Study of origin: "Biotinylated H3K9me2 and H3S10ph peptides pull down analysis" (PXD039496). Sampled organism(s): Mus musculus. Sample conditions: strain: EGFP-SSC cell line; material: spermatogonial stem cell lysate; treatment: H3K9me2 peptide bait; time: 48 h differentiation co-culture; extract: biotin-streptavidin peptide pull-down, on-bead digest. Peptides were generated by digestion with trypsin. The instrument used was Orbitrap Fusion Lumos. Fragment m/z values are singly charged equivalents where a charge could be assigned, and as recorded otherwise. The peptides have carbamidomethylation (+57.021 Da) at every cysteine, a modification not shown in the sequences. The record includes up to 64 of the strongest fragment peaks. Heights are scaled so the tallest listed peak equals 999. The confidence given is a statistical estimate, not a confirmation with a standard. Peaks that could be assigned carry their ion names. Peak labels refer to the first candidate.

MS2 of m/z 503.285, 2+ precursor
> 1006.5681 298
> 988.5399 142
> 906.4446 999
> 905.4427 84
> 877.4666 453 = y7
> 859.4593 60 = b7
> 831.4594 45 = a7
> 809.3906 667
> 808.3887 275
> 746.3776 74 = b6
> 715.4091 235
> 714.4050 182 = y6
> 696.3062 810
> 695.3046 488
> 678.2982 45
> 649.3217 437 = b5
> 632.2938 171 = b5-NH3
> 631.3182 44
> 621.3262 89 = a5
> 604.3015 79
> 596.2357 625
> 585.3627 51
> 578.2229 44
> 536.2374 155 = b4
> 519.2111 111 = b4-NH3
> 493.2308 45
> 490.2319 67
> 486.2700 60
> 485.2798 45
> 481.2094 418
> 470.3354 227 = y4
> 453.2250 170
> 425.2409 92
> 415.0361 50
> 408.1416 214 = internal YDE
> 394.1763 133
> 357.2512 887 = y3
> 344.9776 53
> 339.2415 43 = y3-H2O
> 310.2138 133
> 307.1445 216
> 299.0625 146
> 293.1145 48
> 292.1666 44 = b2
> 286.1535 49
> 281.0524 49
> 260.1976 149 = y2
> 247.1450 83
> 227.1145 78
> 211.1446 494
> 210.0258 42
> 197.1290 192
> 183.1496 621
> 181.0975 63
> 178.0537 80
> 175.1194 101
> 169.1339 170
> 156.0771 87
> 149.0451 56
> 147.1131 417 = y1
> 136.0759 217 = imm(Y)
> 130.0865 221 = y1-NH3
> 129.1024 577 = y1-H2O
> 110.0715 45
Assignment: KYDEIPLK
How sure: medium